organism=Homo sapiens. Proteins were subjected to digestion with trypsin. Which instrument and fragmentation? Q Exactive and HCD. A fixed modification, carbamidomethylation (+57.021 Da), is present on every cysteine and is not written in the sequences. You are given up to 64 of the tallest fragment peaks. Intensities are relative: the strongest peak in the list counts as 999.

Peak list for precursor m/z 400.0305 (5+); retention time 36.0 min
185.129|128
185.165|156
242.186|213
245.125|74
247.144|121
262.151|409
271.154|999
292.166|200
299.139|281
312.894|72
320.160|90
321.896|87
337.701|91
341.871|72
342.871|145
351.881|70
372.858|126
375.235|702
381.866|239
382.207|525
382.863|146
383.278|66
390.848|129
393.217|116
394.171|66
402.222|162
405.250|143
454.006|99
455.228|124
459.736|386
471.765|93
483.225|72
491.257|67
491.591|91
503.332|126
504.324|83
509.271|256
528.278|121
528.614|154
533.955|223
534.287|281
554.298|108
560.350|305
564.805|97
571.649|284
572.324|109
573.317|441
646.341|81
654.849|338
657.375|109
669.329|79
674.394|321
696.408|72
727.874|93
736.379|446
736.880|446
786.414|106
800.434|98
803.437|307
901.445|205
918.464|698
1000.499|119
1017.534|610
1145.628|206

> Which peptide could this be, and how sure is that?
LAVLKYYKVDENGKISR
ID confidence: 0.99

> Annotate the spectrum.
y2 = 262.151; y3 = 375.235; y4 = 503.332; y5 = 560.350; y6 = 674.394; y6(2+) = 337.701; y7 = 803.437; y7(2+) = 402.222; y8 = 918.464; y8(2+) = 459.736; y9 = 1017.534; y9(2+) = 509.271; y10 = 1145.628; y10(2+) = 573.317; y11(2+) = 654.849; y12(2+) = 736.379; y12(3+) = 491.257; y13(2+) = 800.434; y13(3+) = 533.955; y14(3+) = 571.649; b2 = 185.129; y2-NH3 = 245.125; y7-NH3 = 786.414; y7-H2O(2+) = 393.217; y8-NH3 = 901.445; y9-NH3 = 1000.499; y10-NH3(2+) = 564.805; y11-NH3(2+) = 646.341; y12-NH3(2+) = 727.874; int(LK) = 242.186; int(KY) = 292.166; int(LKY) = 405.250; int(KYY) = 455.228; int(YYKV) = 554.298; y12(3+) M+1 = 491.591; y13(3+) M+1 = 534.287; y12(2+) M+1 = 736.880

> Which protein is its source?
Ubiquitin-ribosomal protein eS31 fusion protein (RPS27A, P62979), residues 100 to 116.

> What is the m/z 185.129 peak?
Ion b2 is the peak at m/z 185.129: the first 2 residues (LA), charge 1+.